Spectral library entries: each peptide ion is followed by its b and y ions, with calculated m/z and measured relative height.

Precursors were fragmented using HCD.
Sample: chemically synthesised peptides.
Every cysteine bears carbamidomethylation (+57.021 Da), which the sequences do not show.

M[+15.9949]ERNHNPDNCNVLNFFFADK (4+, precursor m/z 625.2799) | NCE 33
MZ 147.1128 INT 1852 "y(1)" / MZ 262.1397 INT 708 "y(2)" / MZ 333.1768 INT 1550 "y(3)" / MZ 375.4894 INT 520 "b(9)^3+" / MZ 399.6692 INT 1452 "b(6)^2+" / MZ 480.2453 INT 2018 "y(4)" /
MZ 499.8701 INT 442 "b(12)^3+" / MZ 505.7091 INT 1728 "b(8)^2+" / MZ 562.7305 INT 4616 "b(9)^2+" / MZ 627.3137 INT 2158 "y(5)" / MZ 642.7458 INT 3398 "b(10)^2+" / MZ 684.2882 INT 861 "b(5)" /
MZ 699.7673 INT 9999 "b(11)^2+" / MZ 749.3015 INT 3315 "b(12)^2+" / MZ 774.3821 INT 2583 "y(6)" / MZ 798.3312 INT 2790 "b(6)" / MZ 862.8650 INT 692 "b(14)^2+" / MZ 888.4250 INT 4021 "y(7)" /
MZ 1001.5091 INT 3230 "y(8)"

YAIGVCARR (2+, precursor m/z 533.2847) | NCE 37
MZ 175.1190 INT 6777 "y(1)" / MZ 235.1077 INT 9999 "b(2)" / MZ 281.6476 INT 316 "y(4)^2+" / MZ 331.1818 INT 378 "y(5)^2+" / MZ 331.2201 INT 218 "y(2)" / MZ 348.1918 INT 505 "b(3)" /
MZ 359.6925 INT 2228 "y(6)^2+" / MZ 402.2572 INT 534 "y(3)" / MZ 405.2133 INT 947 "b(4)" / MZ 416.2345 INT 6493 "y(7)^2+" / MZ 451.7531 INT 4829 "y(8)^2+" / MZ 504.2816 INT 249 "b(5)" /
MZ 562.2878 INT 3213 "y(4)" / MZ 661.3563 INT 555 "y(5)" / MZ 718.3777 INT 3669 "y(6)" / MZ 831.4618 INT 1207 "y(7)" / MZ 891.4506 INT 1066 "b(8)" / MZ 902.4989 INT 583 "y(8)"

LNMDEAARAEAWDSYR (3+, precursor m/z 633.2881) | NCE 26
MZ 228.1343 INT 2868 "b(2)" / MZ 359.1747 INT 123 "b(3)" / MZ 425.2143 INT 605 "y(3)" / MZ 474.2017 INT 111 "b(4)" / MZ 540.2413 INT 405 "y(4)" / MZ 577.2729 INT 398 "y(9)^2+" /
MZ 612.7914 INT 979 "y(10)^2+" / MZ 648.3100 INT 1727 "y(11)^2+" / MZ 712.8313 INT 2876 "y(12)^2+" / MZ 726.3206 INT 446 "y(5)" / MZ 770.3448 INT 4987 "y(13)^2+" / MZ 797.3577 INT 519 "y(6)" /
MZ 835.8650 INT 9999 "y(14)^2+" / MZ 892.8865 INT 4521 "y(15)^2+" / MZ 997.4374 INT 123 "y(8)"

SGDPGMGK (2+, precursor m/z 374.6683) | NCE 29
MZ 145.0608 INT 4787 "b(2)" / MZ 147.1128 INT 2478 "y(1)" / MZ 204.1343 INT 2124 "y(2)" / MZ 245.1281 INT 2658 "y(5)^2+" / MZ 260.0877 INT 2434 "b(3)" / MZ 302.6416 INT 96 "y(6)^2+" /
MZ 335.1747 INT 1225 "y(3)" / MZ 392.1962 INT 2484 "y(4)" / MZ 489.2490 INT 9999 "y(5)" / MZ 604.2759 INT 682 "y(6)" / MZ 661.2974 INT 732 "y(7)"

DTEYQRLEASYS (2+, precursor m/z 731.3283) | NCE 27
MZ 106.0499 INT 676 "y(1)" / MZ 217.0819 INT 2123 "b(2)" / MZ 269.1132 INT 9999 "y(2)" / MZ 346.1245 INT 2082 "b(3)" / MZ 356.1452 INT 1357 "y(3)" / MZ 397.1774 INT 258 "b(6)^2+" /
MZ 427.1823 INT 1123 "y(4)" / MZ 453.7194 INT 300 "b(7)^2+" / MZ 509.1878 INT 534 "b(4)" / MZ 518.2407 INT 1867 "b(8)^2+" / MZ 553.7593 INT 2018 "b(9)^2+" / MZ 556.2249 INT 302 "y(5)" /
MZ 597.2753 INT 1589 "b(10)^2+" / MZ 637.2464 INT 329 "b(5)" / MZ 669.3090 INT 271 "y(6)" / MZ 793.3475 INT 1327 "b(6)" / MZ 825.4101 INT 1628 "y(7)" / MZ 906.4316 INT 1994 "b(7)" /
MZ 953.4687 INT 1826 "y(8)" / MZ 1035.4741 INT 5888 "b(8)" / MZ 1106.5112 INT 5092 "b(9)" / MZ 1116.5320 INT 2051 "y(9)" / MZ 1193.5433 INT 7680 "b(10)" / MZ 1245.5746 INT 715 "y(10)" /
MZ 1356.6067 INT 270 "b(11)"

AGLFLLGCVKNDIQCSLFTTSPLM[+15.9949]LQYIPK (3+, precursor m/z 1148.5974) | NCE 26
MZ 147.1128 INT 611 "y(1)" / MZ 242.1499 INT 834 "b(3)" / MZ 244.1656 INT 9999 "y(2)" / MZ 357.2496 INT 1867 "y(3)" / MZ 389.2183 INT 871 "b(4)" / MZ 502.3024 INT 2333 "b(5)" /
MZ 520.3130 INT 969 "y(4)" / MZ 559.8176 INT 904 "y(9)^2+" / MZ 603.3336 INT 543 "y(10)^2+" / MZ 615.3865 INT 2063 "b(6)" / MZ 644.8395 INT 376 "b(12)^2+" / MZ 672.4079 INT 438 "b(7)" /
MZ 701.3816 INT 200 "b(13)^2+" / MZ 704.3812 INT 166 "y(12)^2+" / MZ 761.4556 INT 516 "y(6)" / MZ 765.4109 INT 830 "b(14)^2+" / MZ 777.9155 INT 132 "y(13)^2+" / MZ 832.4386 INT 765 "b(8)" /
MZ 845.4262 INT 806 "b(15)^2+" / MZ 888.9422 INT 763 "b(16)^2+" / MZ 908.4910 INT 385 "y(7)" / MZ 931.5070 INT 1205 "b(9)" / MZ 945.4843 INT 651 "b(17)^2+" / MZ 1019.0184 INT 581 "b(18)^2+" /
MZ 1059.6019 INT 1078 "b(10)" / MZ 1069.5422 INT 527 "b(19)^2+" / MZ 1118.6278 INT 5595 "y(9)" / MZ 1173.6449 INT 234 "b(11)" / MZ 1205.6599 INT 3203 "y(10)" / MZ 1288.6719 INT 690 "b(12)" /
MZ 1306.7075 INT 2334 "y(11)" / MZ 1401.7559 INT 1221 "b(13)" / MZ 1407.7552 INT 2966 "y(12)" / MZ 1471.7449 INT 240 "y(25)^2+" / MZ 1529.8145 INT 741 "b(14)" / MZ 1554.8236 INT 1748 "y(13)" /
MZ 1601.8210 INT 412 "y(27)^2+" / MZ 1667.9077 INT 258 "y(14)" / MZ 1889.9612 INT 252 "b(17)"

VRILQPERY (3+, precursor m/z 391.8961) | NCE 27
MZ 182.0812 INT 168 "y(1)" / MZ 185.1341 INT 45 "b(3)^2+" / MZ 241.6761 INT 149 "b(4)^2+" / MZ 256.1768 INT 929 "b(2)" / MZ 282.6425 INT 1863 "y(4)^2+" / MZ 305.7054 INT 232 "b(5)^2+" /
MZ 338.1823 INT 625 "y(2)" / MZ 369.2609 INT 2263 "b(3)" / MZ 467.2249 INT 762 "y(3)" / MZ 482.3449 INT 4628 "b(4)" / MZ 537.8063 INT 151 "y(8)^2+" / MZ 564.2776 INT 9999 "y(4)" /
MZ 610.4035 INT 979 "b(5)" / MZ 692.3362 INT 175 "y(5)"

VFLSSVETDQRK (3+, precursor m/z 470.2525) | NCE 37
MZ 147.1128 INT 5356 "y(1)" / MZ 247.1441 INT 2282 "b(2)" / MZ 431.2725 INT 9999 "y(3)" / MZ 438.2327 INT 1069 "y(7)^2+" / MZ 481.7487 INT 872 "y(8)^2+" / MZ 525.2647 INT 1305 "y(9)^2+" /
MZ 546.2994 INT 1791 "y(4)" / MZ 581.8068 INT 1144 "y(10)^2+" / MZ 647.3471 INT 4970 "y(5)" / MZ 776.3897 INT 8876 "y(6)" / MZ 875.4581 INT 3906 "y(7)" / MZ 962.4902 INT 3469 "y(8)" /
MZ 1049.5222 INT 4733 "y(9)"

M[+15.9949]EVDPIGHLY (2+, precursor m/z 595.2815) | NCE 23
MZ 182.0812 INT 2125 "y(1)" / MZ 277.0853 INT 6010 "b(2)" / MZ 295.1652 INT 1658 "y(2)" / MZ 376.1537 INT 6401 "b(3)" / MZ 448.2025 INT 2568 "b(8)^2+" / MZ 489.2456 INT 2088 "y(4)" /
MZ 491.1806 INT 4860 "b(4)" / MZ 504.7446 INT 4069 "b(9)^2+" / MZ 699.3824 INT 8002 "y(6)" / MZ 701.3174 INT 1261 "b(6)" / MZ 814.4094 INT 9999 "y(7)" / MZ 913.4778 INT 4982 "y(8)" /
MZ 1042.5204 INT 1561 "y(9)"

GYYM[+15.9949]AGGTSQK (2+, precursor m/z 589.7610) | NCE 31
MZ 147.1128 INT 1187 "y(1)" / MZ 221.0921 INT 2018 "b(2)" / MZ 275.1714 INT 555 "y(2)" / MZ 362.2034 INT 1027 "y(3)" / MZ 384.1554 INT 3181 "b(3)" / MZ 398.1869 INT 835 "y(8)^2+" /
MZ 463.2511 INT 472 "y(4)" / MZ 479.7186 INT 6078 "y(9)^2+" / MZ 520.2725 INT 1183 "y(5)" / MZ 531.1908 INT 809 "b(4)" / MZ 561.2502 INT 424 "y(10)^2+" / MZ 577.2940 INT 5561 "y(6)" /
MZ 602.2279 INT 424 "b(5)" / MZ 648.3311 INT 9999 "y(7)" / MZ 795.3665 INT 5136 "y(8)" / MZ 958.4299 INT 3171 "y(9)"

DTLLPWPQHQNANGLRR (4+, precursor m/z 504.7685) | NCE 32
MZ 175.1190 INT 1438 "y(1)" / MZ 217.0819 INT 933 "b(2)" / MZ 330.1660 INT 1048 "b(3)" / MZ 355.8602 INT 174 "y(9)^3+" / MZ 430.8973 INT 1242 "y(11)^3+" / MZ 464.7572 INT 449 "y(8)^2+" /
MZ 492.9238 INT 661 "y(12)^3+" / MZ 525.2747 INT 962 "y(13)^3+" / MZ 533.2867 INT 1023 "y(9)^2+" / MZ 562.9694 INT 135 "y(14)^3+" / MZ 597.3160 INT 488 "y(10)^2+" / MZ 645.8423 INT 9999 "y(11)^2+" /
MZ 738.8820 INT 1496 "y(12)^2+" / MZ 787.4084 INT 1060 "y(13)^2+" / MZ 823.4349 INT 435 "b(7)"

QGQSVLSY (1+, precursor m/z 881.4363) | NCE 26
MZ 182.0812 INT 317 "y(1)" / MZ 186.0873 INT 1459 "b(2)" / MZ 269.1132 INT 1510 "y(2)" / MZ 314.1459 INT 9999 "b(3)" / MZ 382.1973 INT 1595 "y(3)" / MZ 401.1779 INT 4938 "b(4)" /
MZ 481.2657 INT 900 "y(4)" / MZ 500.2463 INT 9926 "b(5)" / MZ 568.2977 INT 2322 "y(5)" / MZ 613.3304 INT 9906 "b(6)" / MZ 696.3563 INT 1074 "y(6)" / MZ 700.3624 INT 5195 "b(7)" /
MZ 753.3777 INT 371 "y(7)"

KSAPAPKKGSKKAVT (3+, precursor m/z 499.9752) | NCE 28
MZ 120.0655 INT 442 "y(1)" / MZ 216.1343 INT 323 "b(2)" / MZ 287.1714 INT 484 "b(3)" / MZ 404.7556 INT 1324 "b(8)^2+" / MZ 409.7584 INT 1479 "y(8)^2+" / MZ 522.3322 INT 770 "y(10)^2+" /
MZ 604.8773 INT 445 "b(12)^2+" / MZ 606.3771 INT 3747 "y(12)^2+" / MZ 641.8957 INT 2027 "y(13)^2+" / MZ 680.4090 INT 1112 "b(7)" / MZ 685.4117 INT 9999 "y(14)^2+" / MZ 689.9301 INT 606 "b(14)^2+" /
MZ 690.4145 INT 2120 "y(7)" / MZ 818.5094 INT 531 "y(8)"

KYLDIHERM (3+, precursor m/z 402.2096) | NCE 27
MZ 150.0583 INT 2627 "y(1)" / MZ 286.6341 INT 9999 "y(4)^2+" / MZ 306.1594 INT 1308 "y(2)" / MZ 343.1761 INT 8866 "y(5)^2+" / MZ 400.6896 INT 2190 "y(6)^2+" / MZ 435.2020 INT 5639 "y(3)" /
MZ 457.2317 INT 5307 "y(7)^2+" / MZ 520.2766 INT 3557 "b(4)" / MZ 538.7633 INT 8124 "y(8)^2+" / MZ 572.2609 INT 6713 "y(4)" / MZ 633.3607 INT 450 "b(5)" / MZ 685.3450 INT 1858 "y(5)" /
MZ 800.3719 INT 5746 "y(6)" / MZ 913.4560 INT 1273 "y(7)"